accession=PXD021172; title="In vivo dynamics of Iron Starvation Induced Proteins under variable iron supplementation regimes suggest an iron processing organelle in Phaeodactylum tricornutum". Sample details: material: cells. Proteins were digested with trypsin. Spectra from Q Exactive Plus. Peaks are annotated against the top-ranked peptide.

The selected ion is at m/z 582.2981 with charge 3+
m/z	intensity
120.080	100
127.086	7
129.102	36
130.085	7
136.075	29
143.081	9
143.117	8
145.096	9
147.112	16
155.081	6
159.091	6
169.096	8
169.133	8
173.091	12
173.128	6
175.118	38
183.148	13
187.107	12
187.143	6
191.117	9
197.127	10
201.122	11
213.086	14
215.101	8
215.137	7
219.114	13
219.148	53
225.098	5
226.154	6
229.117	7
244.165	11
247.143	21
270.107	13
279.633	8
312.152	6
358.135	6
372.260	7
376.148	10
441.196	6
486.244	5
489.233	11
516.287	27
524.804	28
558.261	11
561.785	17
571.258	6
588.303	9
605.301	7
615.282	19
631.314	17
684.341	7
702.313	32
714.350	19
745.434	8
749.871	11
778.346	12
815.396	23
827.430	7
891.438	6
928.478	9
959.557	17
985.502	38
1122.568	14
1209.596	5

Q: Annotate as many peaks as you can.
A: 175.118 y(1) +R; 558.261 y(5); 279.633 y(5)++; 615.282 y(6) +G; 702.313 y(7) +S; 815.396 y(8) +L; 928.478 y(9) +L; 985.502 y(10) +G; 1122.568 y(11) +H; 561.785 y(11)++; 1209.596 y(12) +S; 605.301 y(12)++; 714.350 y(14)++ +FA; 749.871 y(15)++ +A; 247.143 b(2) +VF; 219.148 a(2); 127.086 int(GP-CO); 155.081 int(GP); 173.128 int(LS-CO); 191.117 int(FA-CO); 201.122 int(LS); 219.114 int(FA); 225.098 int(SH); 120.080 imm F

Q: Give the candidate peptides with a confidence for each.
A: VFAFASHGLLSGPGNDR
Confidence in the match: 0.99

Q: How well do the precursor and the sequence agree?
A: That is an error of +1.8 ppm, since the calculated m/z is 582.2970.

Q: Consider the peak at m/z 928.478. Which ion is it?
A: m/z 928.478 is y(9): the last 9 residues (LLSGPGNDR), charge 1+.

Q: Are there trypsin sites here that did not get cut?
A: Missed cleavages: none.

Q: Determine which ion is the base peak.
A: The signal at m/z 120.080 is annotated imm F: the immonium ion of phenylalanine.